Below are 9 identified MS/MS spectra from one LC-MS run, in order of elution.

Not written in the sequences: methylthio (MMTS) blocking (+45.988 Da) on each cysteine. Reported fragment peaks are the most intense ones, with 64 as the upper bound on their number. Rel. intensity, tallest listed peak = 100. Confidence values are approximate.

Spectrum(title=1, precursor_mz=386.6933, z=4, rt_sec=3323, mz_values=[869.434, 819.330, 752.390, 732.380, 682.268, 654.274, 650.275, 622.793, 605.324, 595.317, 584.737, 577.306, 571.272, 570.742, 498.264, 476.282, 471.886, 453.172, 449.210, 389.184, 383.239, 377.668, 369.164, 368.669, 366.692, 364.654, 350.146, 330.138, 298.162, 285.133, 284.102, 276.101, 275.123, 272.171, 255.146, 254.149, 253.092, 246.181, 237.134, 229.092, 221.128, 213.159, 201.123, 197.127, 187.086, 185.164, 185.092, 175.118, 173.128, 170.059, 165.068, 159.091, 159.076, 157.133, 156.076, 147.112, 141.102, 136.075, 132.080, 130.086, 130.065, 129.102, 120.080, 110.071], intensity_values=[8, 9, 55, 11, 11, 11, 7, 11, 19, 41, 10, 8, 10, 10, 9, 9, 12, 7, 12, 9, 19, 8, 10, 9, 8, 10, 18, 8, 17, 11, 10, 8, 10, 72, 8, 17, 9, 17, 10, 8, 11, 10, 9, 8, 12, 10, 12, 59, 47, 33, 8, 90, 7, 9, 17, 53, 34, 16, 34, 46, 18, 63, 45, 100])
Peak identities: immonium H 110.071, immonium F 120.080, y1-H2O 129.102, y1-NH3 130.086, y1 147.112, immonium W 159.091, int. NN 229.092, int. HV 237.134, y2 246.181, int. DH 253.092, a2 272.171, int. HH 275.123, int. FH 285.133, y5^2+ 298.162, int. HPD 350.146, y6^2+ 366.692, y3 383.239, int. PDHV 449.210, y4 498.264, y5-H2O 577.306, y5 595.317, y10^2+ 622.793, y6 732.380, y7 869.434
Matches:
- LWNNFHHPDHVK | 0.99
Elemental formula: C72H98N22O17 | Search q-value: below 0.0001

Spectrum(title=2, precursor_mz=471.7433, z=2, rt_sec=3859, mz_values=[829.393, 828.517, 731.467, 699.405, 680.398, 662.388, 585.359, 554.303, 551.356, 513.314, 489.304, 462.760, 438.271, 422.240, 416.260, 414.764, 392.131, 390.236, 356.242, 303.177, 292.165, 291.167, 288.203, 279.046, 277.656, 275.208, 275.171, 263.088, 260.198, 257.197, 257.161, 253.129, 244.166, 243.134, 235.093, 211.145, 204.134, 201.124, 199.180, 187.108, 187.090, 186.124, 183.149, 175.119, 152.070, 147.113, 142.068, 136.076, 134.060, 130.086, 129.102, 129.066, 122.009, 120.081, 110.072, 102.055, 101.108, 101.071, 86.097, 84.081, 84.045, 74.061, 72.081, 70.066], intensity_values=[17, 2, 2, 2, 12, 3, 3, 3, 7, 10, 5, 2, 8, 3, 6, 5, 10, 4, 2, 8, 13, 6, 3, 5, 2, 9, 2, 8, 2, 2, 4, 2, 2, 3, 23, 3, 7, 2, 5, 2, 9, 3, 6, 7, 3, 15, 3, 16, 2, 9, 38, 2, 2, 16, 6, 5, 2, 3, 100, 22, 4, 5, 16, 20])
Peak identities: immonium E-H2O 84.045, immonium K-NH3 84.081, immonium L/I 86.097, immonium K 101.108, immonium E 102.055, y1-H2O 129.102, y1-NH3 130.086, immonium Y 136.076, y1 147.113, a2 235.093, int. EI 243.134, y2-H2O 257.197, b2 263.088, y2 275.208, int. CE 279.046, int. YK 292.165, b3 392.131, y3 438.271, y4 551.356, y5-H2O 662.388, y5 680.398, y6 829.393
Matches:
- LCEIYKK | 0.99
Elemental formula: C42H71N9O11S2 | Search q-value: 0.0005

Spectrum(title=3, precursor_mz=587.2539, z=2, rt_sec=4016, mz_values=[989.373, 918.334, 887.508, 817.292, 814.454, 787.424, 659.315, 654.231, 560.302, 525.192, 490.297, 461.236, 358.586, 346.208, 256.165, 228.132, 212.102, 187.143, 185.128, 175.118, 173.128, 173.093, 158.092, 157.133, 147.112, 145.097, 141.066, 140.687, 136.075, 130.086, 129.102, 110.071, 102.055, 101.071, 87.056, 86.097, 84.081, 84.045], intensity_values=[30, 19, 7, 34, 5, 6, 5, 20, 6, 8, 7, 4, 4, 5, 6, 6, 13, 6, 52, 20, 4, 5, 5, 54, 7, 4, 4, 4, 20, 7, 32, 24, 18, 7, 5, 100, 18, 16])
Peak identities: immonium E-H2O 84.045, immonium L/I 86.097, immonium N 87.056, immonium E 102.055, immonium Y 136.075, int. AT-CO 145.097, a2 157.133, y1-NH3 158.092, int. AT 173.093, y1 175.118, b2 185.128, b3 256.165, y4 525.192, y5 654.231, y6 817.292, y7 918.334, y8 989.373
Matches:
- ALATYENCSR | 0.99
Elemental formula: C47H76N14O17S2 | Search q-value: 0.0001

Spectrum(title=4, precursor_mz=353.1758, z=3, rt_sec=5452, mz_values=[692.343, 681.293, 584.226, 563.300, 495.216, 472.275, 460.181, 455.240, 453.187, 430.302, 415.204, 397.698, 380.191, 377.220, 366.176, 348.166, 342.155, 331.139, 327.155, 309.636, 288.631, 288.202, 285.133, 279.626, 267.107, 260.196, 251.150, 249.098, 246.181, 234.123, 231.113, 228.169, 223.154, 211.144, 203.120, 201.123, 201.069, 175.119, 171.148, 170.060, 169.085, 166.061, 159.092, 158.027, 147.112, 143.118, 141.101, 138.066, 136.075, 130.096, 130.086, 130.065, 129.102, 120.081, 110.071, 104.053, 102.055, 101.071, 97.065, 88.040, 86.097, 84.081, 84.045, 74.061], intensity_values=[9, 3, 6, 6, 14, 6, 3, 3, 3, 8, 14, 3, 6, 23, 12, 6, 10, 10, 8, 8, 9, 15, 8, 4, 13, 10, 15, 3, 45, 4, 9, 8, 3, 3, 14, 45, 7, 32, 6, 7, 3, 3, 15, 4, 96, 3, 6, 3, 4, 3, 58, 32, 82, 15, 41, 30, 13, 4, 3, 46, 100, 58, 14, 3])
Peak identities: y1^2+ 74.061, immonium E-H2O 84.045, immonium K-NH3 84.081, immonium L/I 86.097, a1 88.040, immonium E 102.055, immonium M 104.053, immonium H 110.071, y1-H2O 129.102, y1-NH3 130.086, y1 147.112, immonium W 159.092, a2 201.123, int. LH-CO 223.154, y2-H2O 228.169, y2 246.181, int. HE-H2O 249.098, int. LH 251.150, int. HE 267.107, b3-H2O 348.166, b3 366.176, y3 377.220, int. LHE 380.191, y6^2+ 415.204, int. HEW 453.187, b4 495.216, y4 563.300, int. HEWM 584.226, b5 681.293, y5 692.343
Matches:
- DLHEWMVK | 0.99
Elemental formula: C48H72N12O13S | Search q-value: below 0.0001

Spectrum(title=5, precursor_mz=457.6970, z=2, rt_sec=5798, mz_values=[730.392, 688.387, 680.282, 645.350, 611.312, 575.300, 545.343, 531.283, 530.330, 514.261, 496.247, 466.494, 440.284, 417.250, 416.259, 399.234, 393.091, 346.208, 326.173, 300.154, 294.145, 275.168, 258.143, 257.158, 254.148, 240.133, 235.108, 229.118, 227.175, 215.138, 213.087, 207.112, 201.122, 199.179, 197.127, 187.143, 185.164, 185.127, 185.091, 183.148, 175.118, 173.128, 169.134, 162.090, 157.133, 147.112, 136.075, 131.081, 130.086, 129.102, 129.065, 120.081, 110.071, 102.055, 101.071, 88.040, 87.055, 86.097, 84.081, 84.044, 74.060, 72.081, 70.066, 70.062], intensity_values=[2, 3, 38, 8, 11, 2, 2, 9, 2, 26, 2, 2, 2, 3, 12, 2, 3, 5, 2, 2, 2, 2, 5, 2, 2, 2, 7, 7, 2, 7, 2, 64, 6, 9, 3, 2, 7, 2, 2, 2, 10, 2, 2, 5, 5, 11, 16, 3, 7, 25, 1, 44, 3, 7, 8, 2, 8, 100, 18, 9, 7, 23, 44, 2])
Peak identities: immonium Q-NH3 84.044, immonium L/I 86.097, immonium D 88.040, immonium Q 101.071, immonium F 120.081, y1 175.118, a2 207.112, b2 235.108, y3-NH3 399.234, y3 416.259, y4-NH3 514.261, y4 531.283, y5 680.282
Matches:
- SFCDQIR | 0.95
Elemental formula: C37H59N11O12S2 | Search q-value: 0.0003
Probably mixed in: RIEDPLDLAAQK, charge 3, m/z 456.92; its peaks: y1 147.112, y2 275.168, y3 346.208, y5 530.330, b5 611.312, y6 645.350

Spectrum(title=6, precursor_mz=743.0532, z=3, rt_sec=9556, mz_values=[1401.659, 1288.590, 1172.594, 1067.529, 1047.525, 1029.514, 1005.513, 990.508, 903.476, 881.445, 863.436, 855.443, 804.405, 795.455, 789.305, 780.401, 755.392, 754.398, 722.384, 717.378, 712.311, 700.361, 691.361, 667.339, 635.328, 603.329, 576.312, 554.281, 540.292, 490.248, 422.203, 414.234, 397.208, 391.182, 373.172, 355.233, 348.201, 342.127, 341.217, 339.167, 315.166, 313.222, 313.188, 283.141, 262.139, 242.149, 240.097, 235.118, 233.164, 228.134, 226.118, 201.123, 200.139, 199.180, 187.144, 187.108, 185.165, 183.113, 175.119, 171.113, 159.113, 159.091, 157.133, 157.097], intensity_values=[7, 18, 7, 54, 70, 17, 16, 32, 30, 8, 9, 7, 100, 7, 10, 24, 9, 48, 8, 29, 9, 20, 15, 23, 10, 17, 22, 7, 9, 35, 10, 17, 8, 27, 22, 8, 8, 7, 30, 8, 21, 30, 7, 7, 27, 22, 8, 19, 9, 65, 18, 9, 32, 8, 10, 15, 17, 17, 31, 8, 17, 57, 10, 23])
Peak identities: immonium W 159.091, int. SV-CO 159.113, int. GL 171.113, int. SV 187.108, int. NL-CO 200.139, int. NL 228.134, int. PH 235.118, y2 262.139, int. SNL 315.166, int. PHL 348.201, y3-H2O 373.172, y3 391.182, int. VSNL 414.234, y4 490.248, int. PHLID 576.312, y5 603.329, b5 635.328, y6 717.378, y7 804.405, b7 863.436, y8 903.476, y9 990.508, y10-H2O 1029.514, y10 1047.525, b9 1067.529
Matches:
- WTPHLIDFGLGSVSNLVEDK | 0.99
Elemental formula: C102H155N25O31 | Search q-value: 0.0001

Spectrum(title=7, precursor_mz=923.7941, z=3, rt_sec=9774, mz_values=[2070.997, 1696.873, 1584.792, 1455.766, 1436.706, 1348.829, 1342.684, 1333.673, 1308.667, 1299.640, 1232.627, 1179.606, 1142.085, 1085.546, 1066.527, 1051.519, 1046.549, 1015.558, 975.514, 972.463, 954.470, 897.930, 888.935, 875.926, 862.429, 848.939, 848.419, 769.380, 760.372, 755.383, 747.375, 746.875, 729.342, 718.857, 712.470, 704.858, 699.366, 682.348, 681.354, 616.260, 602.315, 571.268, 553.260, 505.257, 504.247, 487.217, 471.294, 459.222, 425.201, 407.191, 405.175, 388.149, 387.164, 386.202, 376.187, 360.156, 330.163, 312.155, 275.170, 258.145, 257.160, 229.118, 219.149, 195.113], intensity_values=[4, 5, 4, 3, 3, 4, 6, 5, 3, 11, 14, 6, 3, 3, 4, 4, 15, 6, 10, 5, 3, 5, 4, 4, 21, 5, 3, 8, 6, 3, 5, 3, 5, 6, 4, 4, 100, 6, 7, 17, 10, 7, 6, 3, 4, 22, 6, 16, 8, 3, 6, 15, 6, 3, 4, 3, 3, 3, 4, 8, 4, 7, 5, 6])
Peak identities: int. PP 195.113, int. VE 229.118, y2-H2O 257.160, y2-NH3 258.145, y2 275.170, a3 360.156, int. EFV 376.187, y3-H2O 386.202, b3 388.149, int. PPTE 425.201, a4 459.222, b4 487.217, y4 505.257, int. PPTEQ 553.260, y5 602.315, b5 616.260, y6-H2O 681.354, y6 699.366, b12^2+ 718.857, b6 729.342, b13-H2O^2+ 760.372, b13^2+ 769.380, y7 862.429, b15-H2O^2+ 888.935, b15^2+ 897.930, b16^2+ 954.470, b8 972.463, y8 975.514, y9 1046.549, b9 1085.546, y19^2+ 1142.085, y10 1232.627, b11 1299.640, y11 1333.673, b12 1436.706, b17 2070.997
Matches:
- (pyro)-QEFVEIKDIVDHTWALYPPTEQK | 0.99
Elemental formula: C129H189N29O39 | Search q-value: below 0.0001

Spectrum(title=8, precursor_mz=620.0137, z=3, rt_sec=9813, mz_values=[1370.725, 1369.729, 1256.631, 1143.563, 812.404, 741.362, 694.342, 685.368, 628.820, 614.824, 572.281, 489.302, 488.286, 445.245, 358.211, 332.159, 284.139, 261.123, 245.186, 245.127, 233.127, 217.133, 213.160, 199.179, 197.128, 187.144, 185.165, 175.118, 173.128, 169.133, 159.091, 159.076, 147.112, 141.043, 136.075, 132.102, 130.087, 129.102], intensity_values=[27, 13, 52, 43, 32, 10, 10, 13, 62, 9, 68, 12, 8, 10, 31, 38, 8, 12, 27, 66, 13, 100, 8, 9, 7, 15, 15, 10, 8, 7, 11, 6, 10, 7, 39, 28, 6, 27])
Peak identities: y1 132.102, immonium Y 136.075, int. PF-CO 217.133, int. PY-CO 233.127, int. PF 245.127, y2 245.186, int. PY 261.123, int. APY 332.159, int. IPF 358.211, int. PYAI 445.245, y4 489.302, b10^2+ 572.281, b11^2+ 628.820, b12^2+ 685.368, b6 741.362, b7 812.404, b10 1143.563, b11 1256.631, b12 1369.729
Matches:
- FKDNHVAPYAIIPFII | 0.90
Elemental formula: C92H136N20O21 | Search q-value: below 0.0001

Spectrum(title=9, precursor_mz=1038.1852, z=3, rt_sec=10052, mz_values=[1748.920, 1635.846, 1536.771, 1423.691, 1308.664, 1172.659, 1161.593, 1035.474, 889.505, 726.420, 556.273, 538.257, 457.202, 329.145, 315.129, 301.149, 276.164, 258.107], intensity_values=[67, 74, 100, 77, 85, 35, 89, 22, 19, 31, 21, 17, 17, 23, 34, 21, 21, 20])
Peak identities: int. EQ 258.107, y2 276.164, a4 301.149, int. GEQ 315.129, b4 329.145, b5 457.202, b6-H2O 538.257, b6 556.273, y6 726.420, y10 1161.593, y11 1308.664, y12 1423.691, y13 1536.771, y14 1635.846, y15 1748.920
Matches:
- AAGEQVSNMFDTILVLDFGSQYSHLITR | 0.90
Elemental formula: C138H214N36O44S | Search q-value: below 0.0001

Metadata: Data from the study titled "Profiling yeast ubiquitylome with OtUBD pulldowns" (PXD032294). The sample was prepared from Saccharomyces cerevisiae. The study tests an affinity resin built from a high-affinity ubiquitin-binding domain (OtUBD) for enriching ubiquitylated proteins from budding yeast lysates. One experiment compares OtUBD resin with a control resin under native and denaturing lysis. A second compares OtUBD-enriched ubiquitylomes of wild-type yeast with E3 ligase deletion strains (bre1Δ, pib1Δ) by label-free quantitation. Experimental condition: material: whole cell lysate, affinity pulldown eluate; medium: YPD; time: mid-exponential phase. Digested with trypsin. Data were collected on Q Exactive.